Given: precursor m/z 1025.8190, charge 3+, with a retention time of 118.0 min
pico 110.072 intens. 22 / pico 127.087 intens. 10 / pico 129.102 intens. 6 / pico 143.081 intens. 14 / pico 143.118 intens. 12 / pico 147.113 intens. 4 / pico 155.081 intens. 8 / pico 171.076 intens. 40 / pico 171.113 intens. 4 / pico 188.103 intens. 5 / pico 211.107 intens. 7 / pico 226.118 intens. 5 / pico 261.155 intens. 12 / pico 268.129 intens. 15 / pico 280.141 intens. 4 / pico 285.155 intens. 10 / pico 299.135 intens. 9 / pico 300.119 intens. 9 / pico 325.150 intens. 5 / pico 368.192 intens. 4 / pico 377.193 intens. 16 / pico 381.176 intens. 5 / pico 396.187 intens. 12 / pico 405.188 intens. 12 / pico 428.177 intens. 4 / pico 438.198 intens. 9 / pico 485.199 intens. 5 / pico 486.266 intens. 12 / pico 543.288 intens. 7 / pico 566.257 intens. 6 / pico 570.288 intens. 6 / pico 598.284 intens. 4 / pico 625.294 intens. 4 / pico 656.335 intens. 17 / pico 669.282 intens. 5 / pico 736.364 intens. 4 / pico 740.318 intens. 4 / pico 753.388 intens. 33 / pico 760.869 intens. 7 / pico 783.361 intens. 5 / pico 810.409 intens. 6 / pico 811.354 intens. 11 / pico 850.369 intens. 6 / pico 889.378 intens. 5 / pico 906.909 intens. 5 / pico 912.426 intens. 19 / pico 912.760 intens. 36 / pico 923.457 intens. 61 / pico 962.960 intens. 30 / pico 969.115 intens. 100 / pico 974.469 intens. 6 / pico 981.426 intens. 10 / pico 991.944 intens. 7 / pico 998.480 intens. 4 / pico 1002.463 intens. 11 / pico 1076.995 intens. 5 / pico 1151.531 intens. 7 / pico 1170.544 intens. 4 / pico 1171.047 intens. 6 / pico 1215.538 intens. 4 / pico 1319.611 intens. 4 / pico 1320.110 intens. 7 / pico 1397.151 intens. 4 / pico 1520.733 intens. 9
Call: GLP[+15.9949]GPP[+15.9949]GQSGEAAPP[+15.9949]GHP[+15.9949]GEQGIP[+15.9949]GPP[+15.9949]GPQGGK
Match confidence: 0.35
Interpreted peaks: y1 = 147.113 | y3 = 261.155 | y5 = 486.266 | y6 = 543.288 | y7 = 656.335 | y8 = 753.388 | y9 = 810.409 | y10 = 923.457 | y16 = 1520.733 | y16 2+ = 760.869 | y20 2+ = 962.960 | y21 2+ = 998.480 | y25 2+ = 1170.544 | y28 2+ = 1319.611 | y31 3+ = 969.115 | b2 = 171.113 | b8 = 736.364 | b13 = 1151.531 | b21 2+ = 991.944 | b23 2+ = 1076.995 | y1-H2O = 129.102 | a2 = 143.118 | internal-P[+15.9949]GP = 268.129 | internal-P[+15.9949]GQ = 299.135 | internal-P[+15.9949]GE = 300.119 | internal-GPP[+15.9949]G = 325.150 | internal-P[+15.9949]GPP[+15.9949] = 381.176 | internal-PP[+15.9949]GQ = 396.187 | internal-PP[+15.9949]GH = 405.188 | internal-P[+15.9949]GEQ = 428.177 | internal-P[+15.9949]GPP[+15.9949]G = 438.198 | internal-P[+15.9949]GEQG = 485.199 | internal-P[+15.9949]GPP[+15.9949]GQ = 566.257 | internal-P[+15.9949]GEQGI = 598.284 | immonium H = 110.072 | y25 2+ isotope = 1171.047 | y28 2+ isotope = 1320.110

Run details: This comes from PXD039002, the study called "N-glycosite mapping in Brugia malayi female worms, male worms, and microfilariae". The sample under study is from Brugia malayi. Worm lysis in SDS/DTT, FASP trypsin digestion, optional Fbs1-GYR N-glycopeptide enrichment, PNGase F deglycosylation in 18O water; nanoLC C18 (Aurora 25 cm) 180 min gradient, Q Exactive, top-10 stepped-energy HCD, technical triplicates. The proteins were cleaved with trypsin. The experiment used Q Exactive as its mass spectrometer.